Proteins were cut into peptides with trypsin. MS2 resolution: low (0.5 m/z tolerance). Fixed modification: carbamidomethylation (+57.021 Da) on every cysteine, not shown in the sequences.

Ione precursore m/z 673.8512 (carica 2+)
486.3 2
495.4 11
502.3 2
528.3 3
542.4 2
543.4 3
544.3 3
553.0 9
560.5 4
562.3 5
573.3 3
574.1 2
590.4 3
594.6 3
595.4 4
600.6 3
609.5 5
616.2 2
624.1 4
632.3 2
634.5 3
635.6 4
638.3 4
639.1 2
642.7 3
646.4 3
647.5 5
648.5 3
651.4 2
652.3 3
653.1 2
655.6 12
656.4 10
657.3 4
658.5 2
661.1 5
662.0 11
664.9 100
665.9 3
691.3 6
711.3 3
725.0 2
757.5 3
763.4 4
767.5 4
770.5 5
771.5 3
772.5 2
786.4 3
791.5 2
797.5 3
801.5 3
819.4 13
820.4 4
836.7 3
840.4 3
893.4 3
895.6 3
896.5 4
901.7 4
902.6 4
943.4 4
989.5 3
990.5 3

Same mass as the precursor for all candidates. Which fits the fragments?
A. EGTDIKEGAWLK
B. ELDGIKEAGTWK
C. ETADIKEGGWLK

Choose B, ELDGIKEAGTWK. The matched b and y ions number 5 for A, 10 for B and 6 for C.

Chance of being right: 99%
Peak assignments: {"664.9": "precursor-H2O²⁺", "819.4": "y7", "495.4": "y9²⁺", "553.0": "y10²⁺", "691.3": "y6", "562.3": "y5", "638.3": "b6-H2O", "820.4": "y7+i", "989.5": "y9", "528.3": "b5", "990.5": "y9+i"}